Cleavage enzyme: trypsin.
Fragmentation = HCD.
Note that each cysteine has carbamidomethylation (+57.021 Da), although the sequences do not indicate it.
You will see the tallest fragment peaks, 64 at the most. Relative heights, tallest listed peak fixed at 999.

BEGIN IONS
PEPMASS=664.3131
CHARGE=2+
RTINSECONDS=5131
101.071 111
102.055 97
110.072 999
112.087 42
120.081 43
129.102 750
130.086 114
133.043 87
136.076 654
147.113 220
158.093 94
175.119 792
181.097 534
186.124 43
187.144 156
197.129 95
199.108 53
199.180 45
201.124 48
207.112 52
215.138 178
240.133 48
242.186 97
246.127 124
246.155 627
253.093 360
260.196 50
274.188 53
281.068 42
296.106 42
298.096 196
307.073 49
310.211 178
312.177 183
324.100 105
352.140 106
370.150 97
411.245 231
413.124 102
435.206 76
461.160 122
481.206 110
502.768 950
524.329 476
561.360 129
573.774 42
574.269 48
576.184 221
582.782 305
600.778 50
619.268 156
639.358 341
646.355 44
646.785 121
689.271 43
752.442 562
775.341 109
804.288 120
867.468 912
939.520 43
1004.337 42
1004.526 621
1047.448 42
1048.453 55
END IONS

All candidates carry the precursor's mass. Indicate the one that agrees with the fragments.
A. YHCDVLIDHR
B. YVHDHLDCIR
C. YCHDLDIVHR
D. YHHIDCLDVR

Candidate C. A count of matched b and y ions gives 7 for A, 2 for B, 14 for C and 3 for D.

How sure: very high, 99%
Fragment annotation:
110.07: immonium H
502.77: y8++
867.47: y7
175.12: y1
136.08: immonium Y
1004.53: y8
752.44: y6
524.33: y4
253.09: internal HD
639.36: y5
582.78: y9++
411.25: y3
576.18: b4
298.10: internal CH
312.18: y2
461.16: b3
481.21: internal HDLD
324.10: b2
413.12: internal CHD
158.09: y1-NH3
133.04: immonium C(cam)
574.27: y9-NH3++
689.27: b5
112.09: immonium R-NH3
573.77: y9-H2O++
296.11: a2